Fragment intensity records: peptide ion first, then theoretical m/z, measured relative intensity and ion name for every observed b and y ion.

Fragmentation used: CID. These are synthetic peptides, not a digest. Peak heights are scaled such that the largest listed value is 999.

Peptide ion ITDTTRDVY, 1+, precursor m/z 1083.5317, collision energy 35
552.278	20	y(4)
653.325	50	y(5)
688.362	100	b(6)
754.373	999	y(6)
803.389	420	b(7)
869.400	70	y(7)
902.458	200	b(8)
970.448	10	y(8)

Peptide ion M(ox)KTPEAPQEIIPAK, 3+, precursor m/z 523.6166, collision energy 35
276.138	30	b(2)
315.203	200	y(3)
337.663	80	b(6)^2
377.185	20	b(3)
386.189	60	b(7)^2
428.287	100	y(4)
448.266	999	y(8)^2
450.218	120	b(8)^2
483.785	120	y(9)^2
514.740	200	b(9)^2
541.371	110	y(5)
571.282	180	b(10)^2
596.832	50	y(11)^2
603.281	50	b(5)
627.824	280	b(11)^2
647.356	50	y(12)^2
670.413	160	y(6)
674.318	480	b(6)
676.350	50	b(12)^2
711.869	40	b(13)^2
798.472	50	y(7)
895.525	60	y(8)
899.429	20	b(8)

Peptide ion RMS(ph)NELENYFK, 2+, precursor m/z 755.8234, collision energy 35
288.149	100	b(2)
294.181	130	y(2)
350.669	190	y(5)^2
407.211	10	y(6)^2
457.245	100	y(3)
470.683	40	b(7)^2
471.732	110	y(7)^2
527.705	40	b(8)^2
528.753	40	y(8)^2
569.190	50	b(4)
571.287	270	y(4)
609.236	999	b(9)^2
612.253	20	y(9)^2
677.773	50	y(10)^2
682.771	10	b(10)^2
698.233	769	b(5)
700.330	120	y(5)
811.317	100	b(6)
813.414	110	y(6)
940.359	120	b(7)
942.457	30	y(7)
1054.402	100	b(8)
1056.500	140	y(8)
1217.466	150	b(9)
1223.498	80	y(9)
1364.534	90	b(10)

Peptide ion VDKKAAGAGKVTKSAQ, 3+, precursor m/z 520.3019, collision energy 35
215.103	53	b(2)
217.124	35	y(4)^2
218.114	18	y(2)
271.668	18	b(5)^2
343.198	70	b(3)
381.229	403	y(7)^2
399.727	123	b(9)^2
409.740	18	y(8)^2
433.241	298	y(4)
445.259	88	y(9)^2
463.775	614	b(10)^2
471.293	140	b(4)
473.769	158	y(10)^2
509.288	649	y(11)^2
513.309	18	b(11)^2
534.288	70	y(5)
542.330	88	b(5)
544.807	123	y(12)^2
563.833	263	b(12)^2
608.854	999	y(13)^2
613.367	245	b(6)
627.880	368	b(13)^2
633.357	123	y(6)
670.388	158	b(7)
671.396	123	b(14)^2
672.902	508	y(14)^2
706.915	456	b(15)^2
730.415	386	y(15)^2
761.452	508	y(7)
798.447	281	b(9)
889.510	18	y(9)
946.532	35	y(10)
1017.569	35	y(11)

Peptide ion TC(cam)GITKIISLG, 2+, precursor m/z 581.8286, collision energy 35
189.123	128	y(2)
262.086	383	b(2)
276.155	298	y(3)
319.107	170	b(3)
331.171	21	b(6)^2
387.713	42	b(7)^2
389.239	106	y(4)
422.779	42	y(8)^2
432.191	383	b(4)
444.255	64	b(8)^2
451.289	42	y(9)^2
487.771	361	b(9)^2
502.324	64	y(5)
531.305	191	y(10)^2
533.239	170	b(5)
544.313	829	b(10)^2
630.419	170	y(6)
661.334	106	b(6)
731.466	723	y(7)
774.418	234	b(7)
844.550	128	y(8)
887.502	999	b(8)
901.572	872	y(9)
974.534	510	b(9)

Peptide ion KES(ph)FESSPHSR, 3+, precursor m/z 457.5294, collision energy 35
175.119	20	y(1)
200.109	20	y(3)^2
248.635	110	y(4)^2
258.145	20	b(2)
262.151	20	y(2)
292.151	30	y(5)^2
335.667	60	y(6)^2
394.647	20	b(6)^2
399.210	50	y(3)
400.188	20	y(7)^2
425.143	999	b(3)
438.163	50	b(7)^2
473.723	60	y(8)^2
496.263	100	y(4)
555.219	20	b(9)^2
557.222	40	y(9)^2
572.212	50	b(4)
583.295	20	y(5)
598.735	20	b(10)^2
621.743	30	y(10)^2
670.327	30	y(6)
701.254	20	b(5)

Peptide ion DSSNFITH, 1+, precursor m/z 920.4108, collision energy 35
257.124	20	y(2)
370.208	250	y(3)
404.141	20	b(4)
517.277	190	y(4)
551.210	719	b(5)
631.320	100	y(5)
664.294	360	b(6)
718.352	220	y(6)
765.341	589	b(7)
805.384	999	y(7)